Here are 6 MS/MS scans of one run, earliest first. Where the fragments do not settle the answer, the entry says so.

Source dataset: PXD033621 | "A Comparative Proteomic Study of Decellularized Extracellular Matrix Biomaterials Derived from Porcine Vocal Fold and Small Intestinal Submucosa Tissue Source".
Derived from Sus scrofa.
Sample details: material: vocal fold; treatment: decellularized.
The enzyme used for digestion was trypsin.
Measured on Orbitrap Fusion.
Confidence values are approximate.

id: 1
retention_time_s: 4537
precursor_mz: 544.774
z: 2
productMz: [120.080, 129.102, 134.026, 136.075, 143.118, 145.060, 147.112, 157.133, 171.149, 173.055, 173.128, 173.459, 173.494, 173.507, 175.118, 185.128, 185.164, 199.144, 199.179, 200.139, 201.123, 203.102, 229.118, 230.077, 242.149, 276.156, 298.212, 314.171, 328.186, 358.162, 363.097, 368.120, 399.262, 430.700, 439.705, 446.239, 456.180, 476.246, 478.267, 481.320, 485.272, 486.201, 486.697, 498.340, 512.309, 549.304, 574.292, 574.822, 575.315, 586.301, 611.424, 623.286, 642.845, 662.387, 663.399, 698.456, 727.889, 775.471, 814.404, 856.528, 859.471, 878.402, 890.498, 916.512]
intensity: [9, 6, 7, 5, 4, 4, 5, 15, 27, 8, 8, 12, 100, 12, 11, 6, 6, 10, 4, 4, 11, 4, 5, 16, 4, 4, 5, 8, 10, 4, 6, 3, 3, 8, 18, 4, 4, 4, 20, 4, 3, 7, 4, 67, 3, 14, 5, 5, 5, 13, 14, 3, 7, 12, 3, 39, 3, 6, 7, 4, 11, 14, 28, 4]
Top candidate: DGGC[Carboxymethyl]SLPILR
How sure: very high, 99%
Modified residues: carboxymethylation on C4
Identified fragments: y1 (175.118), y4 (498.340), y5 (611.424), y6 (698.456), y7 (859.471), b2 (173.055), b3 (230.077), a2 (145.060), internal-GGC[Carboxymethyl]S (363.097)
Apparently also in the isolation window: VVDLLAPYAK [z=2] - y1 (147.112), b2 (199.144), b3 (314.171), y4 (478.267), y5 (549.304), y6 (662.387), y7 (775.471), y8 (890.498)

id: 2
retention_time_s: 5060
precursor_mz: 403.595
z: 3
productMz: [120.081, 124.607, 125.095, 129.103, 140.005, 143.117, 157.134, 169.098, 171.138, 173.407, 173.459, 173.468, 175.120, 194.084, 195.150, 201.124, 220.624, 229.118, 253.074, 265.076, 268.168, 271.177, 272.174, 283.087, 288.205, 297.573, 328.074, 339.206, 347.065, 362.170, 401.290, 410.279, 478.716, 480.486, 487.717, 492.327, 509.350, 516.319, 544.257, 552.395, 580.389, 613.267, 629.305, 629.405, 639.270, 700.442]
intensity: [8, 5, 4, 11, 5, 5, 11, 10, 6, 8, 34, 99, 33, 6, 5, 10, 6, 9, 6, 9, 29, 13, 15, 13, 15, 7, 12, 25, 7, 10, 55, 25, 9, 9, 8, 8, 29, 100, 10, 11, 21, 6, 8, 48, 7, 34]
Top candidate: KLPAVALDLLR
How sure: very high, 99%
Modified residues: none
Identified fragments: y1 (175.120), y2 (288.205), y3 (401.290), y4 (516.319), y5 (629.405), y6 (700.442), b4 (410.279), b5 (509.350), b6 (580.389), y2-17 (271.177), b5-17 (492.327), a6 (552.395), internal-PA (169.098), internal-PAV (268.168), internal-PAVA (339.206)

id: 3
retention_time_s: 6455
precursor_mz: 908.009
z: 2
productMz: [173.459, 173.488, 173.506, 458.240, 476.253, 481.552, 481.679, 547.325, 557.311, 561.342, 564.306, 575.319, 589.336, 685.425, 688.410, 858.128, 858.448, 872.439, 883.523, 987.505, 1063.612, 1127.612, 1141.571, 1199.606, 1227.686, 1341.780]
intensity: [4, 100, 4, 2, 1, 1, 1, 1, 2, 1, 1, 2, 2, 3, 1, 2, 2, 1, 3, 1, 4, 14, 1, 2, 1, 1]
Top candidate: GISAFLVPM[Oxidation]PTPGLTLGK
How sure: high, 90%
Modified residues: oxidation on M9
Identified fragments: y7 (685.425), y9 (883.523), y11 (1127.612), y11^2 (564.306), b5 (476.253), b6 (589.336), b7 (688.410), y11-64 (1063.612), b5-18 (458.240), a6 (561.342)

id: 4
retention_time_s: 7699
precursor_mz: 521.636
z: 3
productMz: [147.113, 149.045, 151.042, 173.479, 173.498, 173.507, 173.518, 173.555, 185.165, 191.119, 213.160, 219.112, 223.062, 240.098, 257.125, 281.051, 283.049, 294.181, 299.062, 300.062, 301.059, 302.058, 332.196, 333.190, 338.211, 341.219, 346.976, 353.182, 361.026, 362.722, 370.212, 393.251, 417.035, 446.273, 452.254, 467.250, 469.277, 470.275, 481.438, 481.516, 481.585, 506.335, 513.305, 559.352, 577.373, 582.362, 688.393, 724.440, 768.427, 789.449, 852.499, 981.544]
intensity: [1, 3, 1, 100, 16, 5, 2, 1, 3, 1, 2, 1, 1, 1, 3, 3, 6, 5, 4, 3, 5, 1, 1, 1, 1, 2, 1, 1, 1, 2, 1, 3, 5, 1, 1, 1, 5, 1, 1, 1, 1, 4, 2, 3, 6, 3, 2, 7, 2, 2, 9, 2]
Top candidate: VIQQLEGAFALVFK
How sure: very high, 99%
Modified residues: none
Identified fragments: y1 (147.113), y2 (294.181), y3 (393.251), y4 (506.335), y5 (577.373), y6 (724.440), y6^2 (362.722), y8 (852.499), y9 (981.544), b2 (213.160), b3 (341.219), b4 (469.277), b5 (582.362), b7 (768.427), b4-17 (452.254), a2 (185.165), internal-FAL (332.196), internal-IQQ (370.212)

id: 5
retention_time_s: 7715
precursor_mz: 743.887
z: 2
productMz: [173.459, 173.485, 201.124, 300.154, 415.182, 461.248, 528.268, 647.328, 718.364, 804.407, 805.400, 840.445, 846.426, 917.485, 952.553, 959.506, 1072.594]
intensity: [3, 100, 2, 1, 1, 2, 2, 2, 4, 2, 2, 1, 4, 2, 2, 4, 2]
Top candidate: DLGELLQAWGAGTR
How sure: high, 90%
Modified residues: none
Identified fragments: y5 (461.248), y6 (647.328), y7 (718.364), y8 (846.426), y9 (959.506), y10 (1072.594), b4 (415.182), b5 (528.268), b8 (840.445), a2 (201.124)

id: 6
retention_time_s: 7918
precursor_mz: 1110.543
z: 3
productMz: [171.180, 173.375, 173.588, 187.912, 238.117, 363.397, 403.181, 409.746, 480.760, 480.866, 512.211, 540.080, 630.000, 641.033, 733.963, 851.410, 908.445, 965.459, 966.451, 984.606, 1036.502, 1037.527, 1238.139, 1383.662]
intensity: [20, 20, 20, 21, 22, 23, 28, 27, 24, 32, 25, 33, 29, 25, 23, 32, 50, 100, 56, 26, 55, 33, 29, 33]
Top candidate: LLIGQEPLSYQC[Carboxymethyl]LVTTEAFEAGGPYSDLEK
How sure: low, 60%
Identified fragments: y7 (851.410), y8 (908.445), y9 (965.459), y10 (1036.502), y13 (1383.662)